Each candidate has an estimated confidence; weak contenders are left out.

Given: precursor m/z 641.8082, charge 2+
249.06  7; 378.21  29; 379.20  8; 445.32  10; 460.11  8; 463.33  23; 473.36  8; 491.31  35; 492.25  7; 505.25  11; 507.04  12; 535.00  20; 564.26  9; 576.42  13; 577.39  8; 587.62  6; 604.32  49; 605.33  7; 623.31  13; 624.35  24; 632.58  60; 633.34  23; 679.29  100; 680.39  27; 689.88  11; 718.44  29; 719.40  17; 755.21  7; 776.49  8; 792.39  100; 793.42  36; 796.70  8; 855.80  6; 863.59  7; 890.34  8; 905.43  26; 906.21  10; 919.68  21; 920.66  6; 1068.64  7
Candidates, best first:
* VDYIIN(+0.98)GNMSR [0.98]
PTMs: deamidation on N6
Molecular formula: C54H87N15O19S
Calculated monoisotopic mass: 1281.6023 Da
Intensity explained: 71%
Bonds covered: 7 of 10
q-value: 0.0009
Observed mass: 1281.602 Da
Residues whose order the peaks leave open: V1-D2, M9-R11
Fragment annotation: 564.26 = y5, 679.29 = y6, 792.39 = y7, 905.43 = y8, 1068.64 = y9, 535.00 = y9^2, 378.21 = b3, 491.31 = b4, 604.32 = b5, 719.40 = b6, 776.49 = b7, 890.34 = b8, 473.36 = b4-18, 463.33 = a4, 632.58 = precursor-18^2, 379.20 = b3+i, 492.25 = b4+i, 605.33 = b5+i, 680.39 = y6+i, 793.42 = y7+i

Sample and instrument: Species in the dataset: Bathymodiolus thermophilus and Bathymodiolus azoricus. Experimental condition: material: gill tissue. Protein cleavage by trypsin. Low-resolution MS/MS; allow 0.5 m/z on fragment masses.